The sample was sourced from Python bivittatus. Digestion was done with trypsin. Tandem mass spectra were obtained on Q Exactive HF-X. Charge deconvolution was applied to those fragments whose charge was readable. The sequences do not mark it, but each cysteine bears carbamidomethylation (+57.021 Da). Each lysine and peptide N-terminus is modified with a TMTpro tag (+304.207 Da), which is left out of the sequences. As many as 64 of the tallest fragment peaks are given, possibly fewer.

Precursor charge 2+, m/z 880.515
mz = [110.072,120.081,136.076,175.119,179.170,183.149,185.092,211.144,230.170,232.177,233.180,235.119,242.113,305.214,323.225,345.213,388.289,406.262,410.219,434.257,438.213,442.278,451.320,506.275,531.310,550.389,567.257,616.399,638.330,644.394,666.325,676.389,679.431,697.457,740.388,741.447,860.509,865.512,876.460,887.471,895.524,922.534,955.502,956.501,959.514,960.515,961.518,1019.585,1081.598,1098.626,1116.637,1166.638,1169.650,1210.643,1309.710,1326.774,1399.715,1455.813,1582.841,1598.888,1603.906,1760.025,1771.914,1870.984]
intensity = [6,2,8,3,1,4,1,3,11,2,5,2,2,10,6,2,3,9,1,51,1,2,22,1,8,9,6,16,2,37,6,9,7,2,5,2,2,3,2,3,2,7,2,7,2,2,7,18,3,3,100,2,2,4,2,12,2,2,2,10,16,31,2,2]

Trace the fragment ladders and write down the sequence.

Since the precursor at m/z 880.515 has charge 2+, its neutral mass is 1759.015 Da.

y ions, from the C-terminus, starting at water plus a proton (19.018):
y1 451.320: +432.302 = K(+304.21)
y2 550.389: +99.069 = V
y3 679.431: +129.042 = E
y4 865.512: +186.081 = W
y5 922.534: +57.022 = G
y6 1019.585: +97.051 = P
y7 1116.637: +97.052 = P
y9 1326.774: +210.137 = perhaps L/I + P (order unknown)
From the final y ion to the full peptide (MH+): 433.25 = E with the terminal +304.21

b-ion series, N-terminus onward, starting at 1.007 (a proton):
b1 434.257: +433.250 = E with the terminal +304.21
b2 531.310: +97.053 = P
b3 644.394: +113.084 = L/I
b4 741.447: +97.053 = P
b6 895.524: +154.077 = perhaps G + P (order unknown)
b7 1081.598: +186.074 = W
b8 1210.643: +129.045 = E
b9 1309.710: +99.067 = V
Gap between the last b ion and the whole peptide (MH+, less water): 432.30 = K(+304.21)

Match: EPLPPGWEVK, calculated mass 1759.017 Da. Note that the steps do not separate L from I.

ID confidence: near certain, 99%
Marked peaks:
- int. PL-CO, 183.15
- int. PL, 211.14
- tag ion, 305.21
- a_1, 406.26
- b_1, 434.26
- int. PPGW, 438.21
- y_1, 451.32
- b_2, 531.31
- y_2, 550.39
- int. PPGWE, 567.26
- a_3, 616.40
- b_3, 644.39
- int. PPGWEV, 666.33
- y_3, 679.43
- b_4, 741.45
- y_4, 865.51
- b_6, 895.52
- y_5, 922.53
- y_6, 1019.59
- b_7, 1081.60
- y_7-H2O, 1098.63
- y_7, 1116.64
- b_8, 1210.64
- b_9, 1309.71
- y_9, 1326.77
- prec, 1760.03